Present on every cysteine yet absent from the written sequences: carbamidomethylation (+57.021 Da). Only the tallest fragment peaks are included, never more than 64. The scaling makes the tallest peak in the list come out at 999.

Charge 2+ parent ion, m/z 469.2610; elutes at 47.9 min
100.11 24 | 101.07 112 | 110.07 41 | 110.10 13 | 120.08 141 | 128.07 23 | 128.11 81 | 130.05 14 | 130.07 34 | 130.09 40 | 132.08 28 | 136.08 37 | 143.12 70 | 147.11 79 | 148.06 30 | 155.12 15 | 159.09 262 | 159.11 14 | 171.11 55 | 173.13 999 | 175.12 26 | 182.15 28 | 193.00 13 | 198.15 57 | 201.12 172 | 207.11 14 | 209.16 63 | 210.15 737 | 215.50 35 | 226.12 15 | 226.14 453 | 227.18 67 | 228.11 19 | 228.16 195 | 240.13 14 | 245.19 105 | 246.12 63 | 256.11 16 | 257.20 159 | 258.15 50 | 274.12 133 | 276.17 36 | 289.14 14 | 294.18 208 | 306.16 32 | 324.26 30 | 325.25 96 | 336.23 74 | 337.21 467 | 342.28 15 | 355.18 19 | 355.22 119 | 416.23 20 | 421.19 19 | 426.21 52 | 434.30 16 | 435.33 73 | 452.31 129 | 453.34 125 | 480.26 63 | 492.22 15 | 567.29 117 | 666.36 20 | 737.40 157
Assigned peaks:
ion	m/z
a2	173.13
immonium W	159.09
y2	294.18
b2	201.12
y6	737.40
immonium F	120.08
y4	567.29
y1	147.11
y3	480.26
internal AVS	258.15
y1-17	130.09
y2-18	276.17
y5	666.36
internal SWF	421.19
internal AVS-18	240.13
Matches:
  TVAVSWFK [almost certain]
Modified residues: none; Monoisotopic mass: 936.5069 Da; Precursor error: +0.6 ppm; Matched intensity: 37%; Backbone bonds with an ion: 6 of 7; Protein: B-cell receptor CD22 (Cd22, P35329); Protein's organism: Mus musculus; Observed mass: 936.507 Da; Order not fixed by the main ion series: T1-V2

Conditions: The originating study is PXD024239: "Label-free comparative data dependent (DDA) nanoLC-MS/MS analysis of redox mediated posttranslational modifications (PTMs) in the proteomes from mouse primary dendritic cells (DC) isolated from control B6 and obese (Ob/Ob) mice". Taxonomy: Mus musculus. The study asks whether obesity and type 2 diabetes-like metabolic conditions increase glycation, glycoxidation and carbonylation of proteins in antigen presenting cells. Dendritic cells were isolated from leptin-deficient Ob/Ob mice and age-matched C57BL/6 controls in biological triplicates, and label-free bottom-up proteomics mapped redox-mediated post-translational modifications. The sample was digested using trypsin. Tandem mass spectra were obtained on Q Exactive HF.